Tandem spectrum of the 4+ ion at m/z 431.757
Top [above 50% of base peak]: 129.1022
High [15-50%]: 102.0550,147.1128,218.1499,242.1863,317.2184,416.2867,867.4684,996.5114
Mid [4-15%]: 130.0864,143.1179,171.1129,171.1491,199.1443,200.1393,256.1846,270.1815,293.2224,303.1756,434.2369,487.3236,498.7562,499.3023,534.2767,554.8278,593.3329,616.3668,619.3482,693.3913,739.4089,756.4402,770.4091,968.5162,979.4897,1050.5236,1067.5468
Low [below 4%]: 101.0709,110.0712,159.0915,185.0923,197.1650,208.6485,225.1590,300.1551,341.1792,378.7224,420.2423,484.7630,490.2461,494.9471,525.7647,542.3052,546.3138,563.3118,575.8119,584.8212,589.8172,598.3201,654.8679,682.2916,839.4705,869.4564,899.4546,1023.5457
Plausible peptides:
* LKPSILRDGQEAVVAK [0.99]
Monoisotopic mass: 1722.9992 Da
Bonds covered: 9 of 15
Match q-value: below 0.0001
Taxon: Akkermansia muciniphila
Precursor neutral mass: 1722.999 Da
Residues whose order the peaks leave open: L1-K2, S4-I5, L6-Q10
Explained peaks:
m/z 101.0709: Q immonium
m/z 102.0550: E immonium
m/z 129.1022: y1-18
m/z 130.0864: y1-17
m/z 143.1179: AV-28 internal
m/z 147.1128: y1
m/z 171.1129: AV internal
m/z 171.1491: VV-28 internal
m/z 185.0923: PS internal
m/z 199.1443: VV internal
m/z 200.1393: y2-18
m/z 208.6485: y4^2
m/z 218.1499: y2
m/z 225.1590: b2-17
m/z 242.1863: b2
m/z 270.1815: b5^2
m/z 300.1551: EAV internal
m/z 317.2184: y3
m/z 416.2867: y4
m/z 487.3236: y5
m/z 494.9471: y14^3
m/z 546.3138: b10-17^2
m/z 554.8278: b10^2
m/z 584.8212: y11-17^2
m/z 593.3329: y11^2
m/z 616.3668: y6
m/z 619.3482: b11^2
m/z 654.8679: b12^2
m/z 693.3913: y13^2
m/z 899.4546: y9-17

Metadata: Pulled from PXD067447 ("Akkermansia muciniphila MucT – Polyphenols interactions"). Sample species: Akkermansia muciniphila ATCC BAA-835. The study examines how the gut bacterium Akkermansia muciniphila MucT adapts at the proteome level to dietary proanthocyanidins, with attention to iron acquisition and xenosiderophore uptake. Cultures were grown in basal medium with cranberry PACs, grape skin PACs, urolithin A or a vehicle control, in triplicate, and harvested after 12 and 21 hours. Recorded for this sample: strain: MucT (ATCC BAA-835); material: cells; medium: basal medium; treatment: vehicle control; time: 21 h. Peptides were produced with trypsin as the protease. The instrument was Orbitrap Exploris 480, and the fragmentation method was HCD.